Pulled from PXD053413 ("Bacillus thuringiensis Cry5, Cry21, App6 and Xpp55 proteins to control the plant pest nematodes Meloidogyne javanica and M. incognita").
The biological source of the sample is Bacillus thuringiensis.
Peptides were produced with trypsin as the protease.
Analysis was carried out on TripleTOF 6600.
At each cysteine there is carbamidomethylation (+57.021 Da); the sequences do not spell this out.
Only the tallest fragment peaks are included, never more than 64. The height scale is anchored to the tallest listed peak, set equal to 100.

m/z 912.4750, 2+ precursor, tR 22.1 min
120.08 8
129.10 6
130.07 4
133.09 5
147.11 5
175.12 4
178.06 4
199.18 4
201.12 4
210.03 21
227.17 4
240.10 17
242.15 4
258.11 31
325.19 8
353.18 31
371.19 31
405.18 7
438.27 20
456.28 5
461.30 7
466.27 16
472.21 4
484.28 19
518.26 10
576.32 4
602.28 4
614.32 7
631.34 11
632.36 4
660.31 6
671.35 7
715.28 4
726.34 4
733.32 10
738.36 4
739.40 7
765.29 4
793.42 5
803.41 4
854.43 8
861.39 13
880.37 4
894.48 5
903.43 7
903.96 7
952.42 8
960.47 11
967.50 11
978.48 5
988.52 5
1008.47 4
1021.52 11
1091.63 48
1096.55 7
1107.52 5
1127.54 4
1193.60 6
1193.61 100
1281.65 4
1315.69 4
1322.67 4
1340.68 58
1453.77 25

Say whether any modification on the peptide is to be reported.
No.

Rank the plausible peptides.
EQLIFPEIDYDKVSK
Reliability: 99%
Could also be: none found

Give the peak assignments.
y10 (1193.61), y11 (1340.68), b2 (258.11), b3-H2O (353.18), b3 (371.19), y12 (1453.77), b4 (484.28), b2-H2O (240.10), b4-H2O (466.27), b5 (631.34), y8 (967.50), y7 (854.43), immonium F (120.08), precursor-NH3^2 (903.96), y6 (739.40), b5-NH3 (614.32), y4 (461.30), y9 (1096.55), y1-H2O (129.10), y1 (147.11), a4 (456.28), y11-H2O (1322.67), internal-QL (242.15), internal-LI (227.17), internal-LI-CO (199.18)

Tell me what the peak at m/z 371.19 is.
m/z 371.19 is assigned as b3, that is, the first 3 residues (EQL), charge 1+.

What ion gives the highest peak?
Assignment for m/z 1193.61: y10, i.e. the last 10 residues (PEIDYDKVSK), charge 1+.